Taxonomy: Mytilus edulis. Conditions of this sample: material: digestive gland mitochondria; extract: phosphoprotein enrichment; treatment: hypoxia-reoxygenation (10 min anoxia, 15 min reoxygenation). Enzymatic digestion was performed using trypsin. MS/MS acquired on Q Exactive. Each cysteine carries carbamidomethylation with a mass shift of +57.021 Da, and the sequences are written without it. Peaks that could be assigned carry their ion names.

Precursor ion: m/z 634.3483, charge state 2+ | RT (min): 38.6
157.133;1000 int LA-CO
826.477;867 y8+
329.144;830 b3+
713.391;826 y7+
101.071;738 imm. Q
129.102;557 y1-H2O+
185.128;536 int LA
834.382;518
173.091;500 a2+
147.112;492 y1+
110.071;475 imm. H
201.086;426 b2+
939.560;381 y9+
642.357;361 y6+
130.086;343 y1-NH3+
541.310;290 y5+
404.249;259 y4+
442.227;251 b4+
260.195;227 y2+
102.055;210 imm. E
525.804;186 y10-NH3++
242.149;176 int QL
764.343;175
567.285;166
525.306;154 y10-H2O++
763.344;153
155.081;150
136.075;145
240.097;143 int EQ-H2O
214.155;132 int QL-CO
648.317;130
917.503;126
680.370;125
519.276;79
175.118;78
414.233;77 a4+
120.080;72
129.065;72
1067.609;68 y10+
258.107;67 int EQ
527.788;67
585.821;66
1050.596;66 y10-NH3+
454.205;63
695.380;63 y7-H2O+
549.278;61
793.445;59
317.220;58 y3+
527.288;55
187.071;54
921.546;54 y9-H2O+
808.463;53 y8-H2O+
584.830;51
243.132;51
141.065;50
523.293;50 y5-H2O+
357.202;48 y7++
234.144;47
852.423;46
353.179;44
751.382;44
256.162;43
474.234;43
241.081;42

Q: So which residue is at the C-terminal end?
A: Lysine, written K.

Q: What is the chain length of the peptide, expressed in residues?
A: 12 amino acid residues.

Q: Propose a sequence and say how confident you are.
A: AEQLLATHSGIK - 0.90

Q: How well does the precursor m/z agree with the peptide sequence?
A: The error is -8.8 ppm, given a calculated m/z of 634.3539.

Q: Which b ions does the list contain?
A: b2, b3 and b4.

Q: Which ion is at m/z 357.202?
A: It is y7++ at m/z 357.202: the last 7 residues (ATHSGIK), charge 2+.